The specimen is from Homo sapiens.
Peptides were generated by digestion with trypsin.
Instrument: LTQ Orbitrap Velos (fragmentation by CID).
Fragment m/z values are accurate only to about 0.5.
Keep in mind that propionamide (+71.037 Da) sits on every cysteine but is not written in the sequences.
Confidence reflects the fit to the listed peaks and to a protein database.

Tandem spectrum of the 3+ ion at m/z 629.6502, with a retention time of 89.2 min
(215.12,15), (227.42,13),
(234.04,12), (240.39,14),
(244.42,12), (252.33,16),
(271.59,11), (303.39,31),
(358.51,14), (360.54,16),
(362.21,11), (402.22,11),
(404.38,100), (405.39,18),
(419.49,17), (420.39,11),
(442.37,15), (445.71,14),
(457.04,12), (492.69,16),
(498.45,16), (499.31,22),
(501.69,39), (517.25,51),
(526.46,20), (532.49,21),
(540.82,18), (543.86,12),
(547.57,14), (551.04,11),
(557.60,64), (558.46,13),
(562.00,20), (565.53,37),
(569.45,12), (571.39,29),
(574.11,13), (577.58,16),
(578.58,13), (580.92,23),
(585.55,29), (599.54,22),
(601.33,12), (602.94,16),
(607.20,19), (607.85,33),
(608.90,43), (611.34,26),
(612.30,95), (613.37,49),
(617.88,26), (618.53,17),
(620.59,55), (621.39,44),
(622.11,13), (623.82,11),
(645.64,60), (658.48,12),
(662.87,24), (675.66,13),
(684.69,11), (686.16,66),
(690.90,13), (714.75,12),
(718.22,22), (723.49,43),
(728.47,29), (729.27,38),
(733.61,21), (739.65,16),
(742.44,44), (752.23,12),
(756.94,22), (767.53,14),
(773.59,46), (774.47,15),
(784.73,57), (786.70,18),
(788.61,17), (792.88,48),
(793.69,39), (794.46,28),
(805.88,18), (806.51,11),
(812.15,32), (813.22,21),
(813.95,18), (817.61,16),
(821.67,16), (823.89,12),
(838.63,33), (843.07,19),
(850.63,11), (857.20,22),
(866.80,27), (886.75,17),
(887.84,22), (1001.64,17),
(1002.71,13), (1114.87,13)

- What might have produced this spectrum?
  HTNEIQDYLQQLTGAR
Assignment confidence: 99%

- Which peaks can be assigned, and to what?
  303.39: y3 | 404.38: y4 | 517.25: y5 | 645.64: y6 | 773.59: y7 | 886.75: y8 | 723.49: b6 | 838.63: b7 | 1001.64: b8 | 501.69: b8 2+ | 622.11: b10 2+ | 686.16: b11 2+ | 742.44: b12 2+ | 792.88: b13 2+ | 821.67: b14 2+ | 857.20: b15 2+ | 405.39: y4 13C | 774.47: y7 13C | 1002.71: b8 13C

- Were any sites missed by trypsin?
  Zero.

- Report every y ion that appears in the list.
  y3, y4, y5, y6, y7 and y8.

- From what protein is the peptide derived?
  Glutaredoxin-1 (GLRX, P35754), residues 53 to 68.